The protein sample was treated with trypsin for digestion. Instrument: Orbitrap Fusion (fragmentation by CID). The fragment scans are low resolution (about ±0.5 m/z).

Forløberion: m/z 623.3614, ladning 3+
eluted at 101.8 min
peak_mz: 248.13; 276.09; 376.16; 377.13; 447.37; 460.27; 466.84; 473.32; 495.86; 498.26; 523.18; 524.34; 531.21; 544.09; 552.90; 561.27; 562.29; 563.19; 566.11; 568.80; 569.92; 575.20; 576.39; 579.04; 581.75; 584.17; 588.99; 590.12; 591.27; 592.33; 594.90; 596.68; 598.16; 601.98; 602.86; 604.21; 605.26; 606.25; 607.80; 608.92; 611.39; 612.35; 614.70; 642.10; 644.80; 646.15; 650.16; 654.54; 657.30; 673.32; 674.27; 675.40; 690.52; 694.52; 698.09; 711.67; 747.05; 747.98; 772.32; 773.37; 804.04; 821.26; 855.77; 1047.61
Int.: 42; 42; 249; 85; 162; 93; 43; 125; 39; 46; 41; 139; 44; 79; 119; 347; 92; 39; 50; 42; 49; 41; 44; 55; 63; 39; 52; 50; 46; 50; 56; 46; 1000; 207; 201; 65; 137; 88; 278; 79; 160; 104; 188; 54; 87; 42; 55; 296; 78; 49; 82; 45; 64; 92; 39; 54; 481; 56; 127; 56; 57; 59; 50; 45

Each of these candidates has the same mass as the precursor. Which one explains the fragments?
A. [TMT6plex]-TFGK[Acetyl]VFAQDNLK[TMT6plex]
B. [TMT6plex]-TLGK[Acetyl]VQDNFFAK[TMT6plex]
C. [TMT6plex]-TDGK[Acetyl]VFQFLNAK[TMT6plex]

C
b and y ions that find a matching peak: 4 for A, 5 for B and 14 for C.

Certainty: 0.99
Explained peaks:
376.16 → y1
377.13 → y1 M+1
447.37 → y2
460.27 → b6^2
524.34 → b7^2
561.27 → y3
562.29 → y3 M+1
598.16 → y8^2 or b8^2
654.54 → b9^2
657.30 → y4-17
673.32 → b4
674.27 → y4
675.40 → y4 M+1
747.05 → b11^2
772.32 → b5
773.37 → b5 M+1
1047.61 → b7